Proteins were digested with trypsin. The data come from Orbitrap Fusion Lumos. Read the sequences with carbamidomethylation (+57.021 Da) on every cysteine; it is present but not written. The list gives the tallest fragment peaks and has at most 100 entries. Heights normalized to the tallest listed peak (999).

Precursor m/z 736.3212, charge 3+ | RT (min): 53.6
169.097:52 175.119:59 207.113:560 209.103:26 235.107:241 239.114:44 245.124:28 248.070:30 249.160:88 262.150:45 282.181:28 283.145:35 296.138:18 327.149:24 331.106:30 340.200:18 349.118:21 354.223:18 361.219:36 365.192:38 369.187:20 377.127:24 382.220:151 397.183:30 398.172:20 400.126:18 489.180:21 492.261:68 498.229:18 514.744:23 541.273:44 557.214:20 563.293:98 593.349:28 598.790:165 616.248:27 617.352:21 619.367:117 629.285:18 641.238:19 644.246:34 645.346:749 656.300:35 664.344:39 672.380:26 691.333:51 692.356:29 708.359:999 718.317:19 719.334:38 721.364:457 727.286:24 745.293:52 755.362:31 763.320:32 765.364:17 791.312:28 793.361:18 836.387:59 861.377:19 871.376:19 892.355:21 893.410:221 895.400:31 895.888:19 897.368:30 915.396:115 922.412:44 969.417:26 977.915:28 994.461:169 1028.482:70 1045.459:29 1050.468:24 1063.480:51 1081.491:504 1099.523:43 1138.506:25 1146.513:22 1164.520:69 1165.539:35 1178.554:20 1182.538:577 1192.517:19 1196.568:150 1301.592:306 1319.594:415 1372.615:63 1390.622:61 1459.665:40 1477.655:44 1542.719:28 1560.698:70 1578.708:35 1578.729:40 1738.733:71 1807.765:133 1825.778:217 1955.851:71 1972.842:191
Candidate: AYFSCTSAHTSTGDGTAMVSR
Certainty: confident
Lower-ranked matches: none
Formula: C90H139N27O34S2; Intensity explained: 56%; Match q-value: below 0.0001; Precursor neutral mass: 2205.942 Da
What each peak is:
y1 175.119
a2 207.113
int. AH 209.103
b2 235.107
int. HT 239.114
y2-NH3 245.124
int. SC 248.070
y2 262.150
int. SCT-H2O 331.106
int. SCT 349.118
y3 361.219
int. TSAH 397.183
int. YFS 398.172
y4 492.261
y5 563.293
y6 664.344
y7 721.364
y8 836.387
y9 893.410
y19-H2O++ 977.915
y10 994.461
y11-H2O 1063.480
y11 1081.491
y12-H2O 1164.520
y12 1182.538
y13-H2O 1301.592
y13 1319.594
y14-H2O 1372.615
y14 1390.622
y15-H2O 1459.665
y15 1477.655
y16-H2O 1560.698
y16 1578.708
y17 1738.733
y18-H2O 1807.765
y18 1825.778
y19 1972.842